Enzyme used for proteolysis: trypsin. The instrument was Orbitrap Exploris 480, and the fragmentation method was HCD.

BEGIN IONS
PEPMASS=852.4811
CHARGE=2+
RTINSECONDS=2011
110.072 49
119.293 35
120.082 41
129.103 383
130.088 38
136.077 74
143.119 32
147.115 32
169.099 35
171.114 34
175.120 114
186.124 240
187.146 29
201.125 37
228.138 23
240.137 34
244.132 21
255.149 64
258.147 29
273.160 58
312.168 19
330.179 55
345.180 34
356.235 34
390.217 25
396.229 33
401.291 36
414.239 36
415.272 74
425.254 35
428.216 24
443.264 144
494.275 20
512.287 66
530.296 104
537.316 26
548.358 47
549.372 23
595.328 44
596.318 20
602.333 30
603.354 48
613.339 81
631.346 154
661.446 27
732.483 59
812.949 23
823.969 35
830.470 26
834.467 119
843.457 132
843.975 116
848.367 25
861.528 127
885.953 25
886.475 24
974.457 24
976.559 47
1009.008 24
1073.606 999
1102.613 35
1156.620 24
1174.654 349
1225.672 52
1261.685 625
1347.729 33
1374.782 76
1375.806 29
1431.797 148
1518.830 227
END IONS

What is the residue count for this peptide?
A total of 16 residues.

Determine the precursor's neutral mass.
(m/z − 1.00728) × 2 = 1702.948 Da.

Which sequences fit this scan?
GKSGLSTPDEALFLIR - 0.90

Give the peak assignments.
mz,ion
120.082,F immonium
143.119,internal GL-CO
169.099,b2-NH3
171.114,internal GL
175.120,y1
186.124,b2
201.125,internal LS
240.137,internal SGL-H2O
255.149,b3-H2O
258.147,internal SGL
273.160,b3
312.168,b4-H2O
330.179,b4
345.180,internal SGLS
401.291,y3
415.272,a5
425.254,b5-H2O
443.264,b5
512.287,b6-H2O
530.296,b6
537.316,y9++
548.358,y4
603.354,a7
613.339,b7-H2O
631.346,b7
661.446,y5
732.483,y6
823.969,y15++
843.975,prec-NH3++
861.528,y7
976.559,y8
1073.606,y9
1174.654,y10
1261.685,y11
1374.782,y12
1431.797,y13
1518.830,y14

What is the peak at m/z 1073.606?
The ion observed at m/z 1073.606 is y9. It represents the last 9 residues (PDEALFLIR), charge 1+.

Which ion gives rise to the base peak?
You are looking at y9 at m/z 1073.606, which corresponds to the last 9 residues (PDEALFLIR), charge 1+.

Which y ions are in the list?
y1, y3, y4, y5, y6, y7, y8, y9, y10, y11, y12, y13, y14 and y15.